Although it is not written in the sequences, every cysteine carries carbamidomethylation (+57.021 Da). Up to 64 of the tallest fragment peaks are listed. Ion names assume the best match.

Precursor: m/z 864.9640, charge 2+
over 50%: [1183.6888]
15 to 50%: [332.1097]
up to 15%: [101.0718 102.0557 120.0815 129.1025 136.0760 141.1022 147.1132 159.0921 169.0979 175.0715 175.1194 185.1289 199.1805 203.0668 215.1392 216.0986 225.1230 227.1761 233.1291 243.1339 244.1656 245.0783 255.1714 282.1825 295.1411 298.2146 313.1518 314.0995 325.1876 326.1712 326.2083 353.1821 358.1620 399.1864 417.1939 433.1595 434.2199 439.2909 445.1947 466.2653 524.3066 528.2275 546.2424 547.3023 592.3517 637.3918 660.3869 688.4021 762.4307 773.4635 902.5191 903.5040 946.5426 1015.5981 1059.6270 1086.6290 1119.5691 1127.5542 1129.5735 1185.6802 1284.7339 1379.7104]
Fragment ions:
m/z 102.0557: imm(E)
m/z 141.1022: internal-PA-CO
m/z 169.0979: internal-PA
m/z 175.0715: a2
m/z 175.1194: y1
m/z 185.1289: internal-AL
m/z 199.1805: internal-LI-CO
m/z 203.0668: b2
m/z 215.1392: internal-LT
m/z 225.1230: internal-EL-H2O
m/z 227.1761: internal-LI
m/z 243.1339: internal-EL
m/z 245.0783: internal-DE
m/z 282.1825: internal-PAL
m/z 314.0995: b3-H2O
m/z 332.1097: b3
m/z 358.1620: internal-DEL
m/z 417.1939: y4-NH3
m/z 434.2199: y4
m/z 445.1947: b4
m/z 524.3066: internal-PALEL
m/z 528.2275: b5-H2O
m/z 546.2424: b5
m/z 547.3023: y5
m/z 592.3517: y11++
m/z 637.3918: internal-PALELI
m/z 660.3869: y6
m/z 902.5191: y8
m/z 1015.5981: y9
m/z 1086.6290: y10
m/z 1183.6888: y11
m/z 1284.7339: y12
Best match: SDELTPALELIIGAMR - 99%
Modified residues: none | Chemical formula: C75H129N19O25S | Precursor mass error: +0.4 ppm | Matched intensity: 70% | From protein: LRRK2 ARM repeat domain-containing protein (Tb06.4M18.580, Q584T5) | Protein positions: 582-597 | Species: Trypanosoma brucei | Stretches of unproven order: S1-D2, E9-L10, G13-M15

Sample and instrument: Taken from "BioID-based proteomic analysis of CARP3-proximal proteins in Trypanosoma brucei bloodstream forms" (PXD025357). Sample organism: Trypanosoma brucei. Conditions of this sample: material: cells; time: bloodstream form. The proteins underwent trypsin digestion. Recorded on Q Exactive. Charge deconvolution was applied to those fragments whose charge was readable.